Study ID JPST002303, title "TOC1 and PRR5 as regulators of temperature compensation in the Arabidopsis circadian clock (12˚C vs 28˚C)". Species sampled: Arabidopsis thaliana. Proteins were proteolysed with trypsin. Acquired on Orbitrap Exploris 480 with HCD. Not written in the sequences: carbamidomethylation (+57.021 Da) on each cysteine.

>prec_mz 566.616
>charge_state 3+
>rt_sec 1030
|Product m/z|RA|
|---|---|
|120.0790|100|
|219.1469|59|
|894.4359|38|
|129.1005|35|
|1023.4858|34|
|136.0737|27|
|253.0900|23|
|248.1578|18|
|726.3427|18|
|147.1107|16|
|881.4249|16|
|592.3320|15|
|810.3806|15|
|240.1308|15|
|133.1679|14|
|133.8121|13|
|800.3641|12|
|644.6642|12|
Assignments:
| m/z | ion |
|---|---|
| 147.1107 | y1 +K |
| 248.1578 | y2 +T |
| 592.3320 | y6 |
| 894.4359 | y10 |
| 1023.4858 | y11 +E |
| 726.3427 | y15++ |
| 129.1005 | y1-H2O |
| 219.1469 | a2 |
| 120.0790 | imm. F |
Proposed sequence: VFGDQKEGSSAAATTTK
Confidence: 90%
Formula: C71H116N20O28
Calculated monoisotopic mass: 1696.8268 Da
Precursor neutral mass: 1696.826 Da
Stretches of unproven order: V1-F2, G3-K6, G8-A11, A12-T15